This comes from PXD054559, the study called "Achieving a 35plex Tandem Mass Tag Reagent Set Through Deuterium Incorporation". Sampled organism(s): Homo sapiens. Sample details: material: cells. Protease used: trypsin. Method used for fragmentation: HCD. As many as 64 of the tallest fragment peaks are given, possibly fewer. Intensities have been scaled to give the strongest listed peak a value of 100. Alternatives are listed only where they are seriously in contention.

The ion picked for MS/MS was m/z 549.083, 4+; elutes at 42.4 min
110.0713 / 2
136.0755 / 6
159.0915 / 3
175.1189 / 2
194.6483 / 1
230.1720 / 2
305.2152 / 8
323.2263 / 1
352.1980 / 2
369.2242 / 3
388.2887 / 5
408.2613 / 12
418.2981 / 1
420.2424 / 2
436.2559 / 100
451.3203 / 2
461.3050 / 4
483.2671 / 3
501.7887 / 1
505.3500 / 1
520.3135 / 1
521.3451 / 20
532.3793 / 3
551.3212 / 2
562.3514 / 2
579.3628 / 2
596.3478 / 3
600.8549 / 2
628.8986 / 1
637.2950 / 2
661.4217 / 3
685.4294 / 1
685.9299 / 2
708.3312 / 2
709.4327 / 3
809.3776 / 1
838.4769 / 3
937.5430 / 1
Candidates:
1) VK[TMTpro]EYK[TMTpro]VEILNPPR: 90%
Modifications: a TMTpro tag on K2 and a TMTpro tag on K5
Formula: C89[13C]14H171N21[15N]4O26
Share of listed intensity explained: 21%
From protein: Ubiquitin-like domain-containing CTD phosphatase 1 (UBLCP1, Q8WVY7)
Protein positions: 122-134
Organism: Homo sapiens
Observed mass: 2192.303 Da
Interpreted peaks: 136.0755: imm. Y, 175.1189: y1, 305.2152: intact tag, 352.1980: y3-17, 369.2242: y3, 483.2671: y4, 532.3793: b2, 596.3478: y5, 628.8986: b5^2, 661.4217: b3, 685.4294: y9^2, 685.9299: y9^2 13C, 709.4327: y6, 838.4769: y7, 937.5430: y8